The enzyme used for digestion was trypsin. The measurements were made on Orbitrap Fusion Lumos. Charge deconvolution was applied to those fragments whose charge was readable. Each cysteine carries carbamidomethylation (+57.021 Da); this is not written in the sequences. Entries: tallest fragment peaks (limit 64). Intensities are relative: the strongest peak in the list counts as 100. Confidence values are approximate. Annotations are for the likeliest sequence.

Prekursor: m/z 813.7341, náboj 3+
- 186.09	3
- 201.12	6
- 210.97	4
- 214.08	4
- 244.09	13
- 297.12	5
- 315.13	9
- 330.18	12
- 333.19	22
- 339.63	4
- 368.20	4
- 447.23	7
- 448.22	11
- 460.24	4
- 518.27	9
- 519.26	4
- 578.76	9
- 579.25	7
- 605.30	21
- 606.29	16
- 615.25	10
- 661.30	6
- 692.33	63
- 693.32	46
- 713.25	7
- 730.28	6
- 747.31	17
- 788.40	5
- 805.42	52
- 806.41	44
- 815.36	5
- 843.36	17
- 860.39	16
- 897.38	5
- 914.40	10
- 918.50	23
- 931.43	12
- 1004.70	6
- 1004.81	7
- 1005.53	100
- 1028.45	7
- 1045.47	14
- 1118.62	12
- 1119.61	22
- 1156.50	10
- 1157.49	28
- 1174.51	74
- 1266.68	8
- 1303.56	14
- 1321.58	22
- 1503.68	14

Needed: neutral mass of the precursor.
2438.180 Da, the result of (m/z minus 1.00728) times 3.

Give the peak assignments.
y3 = 333.19; y4 = 447.23; y5 = 518.27; y6 = 605.30; y7 = 692.33; y8 = 805.42; y9 = 918.50; y10 = 1005.53; y11 = 1118.62; b7 = 747.31; b8 = 860.39; b9 = 931.43; b10 = 1045.47; b11 = 1174.51; b12 = 1321.58; b3-NH3 = 297.12; b6-NH3 = 615.25; b7-NH3 = 730.28; b8-NH3 = 843.36; b9-NH3 = 914.40; b10-NH3 = 1028.45; b11-H2O = 1156.50; b11-NH3 = 1157.49; b12-H2O = 1303.56; b14-H2O = 1503.68; internal-AN = 186.09; internal-IS = 201.12; internal-NE = 244.09; internal-ANE = 315.13

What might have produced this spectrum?
QANGNFDIANEFISILSSANGTR (99%)

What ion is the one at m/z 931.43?
The peak at m/z 931.43 is assigned to b9, which represents the first 9 residues (QANGNFDIA), charge 1+.

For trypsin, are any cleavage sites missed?
It has none.

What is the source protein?
Nucleoporin NIC96 (NIC96, P34077), residues 227 to 249.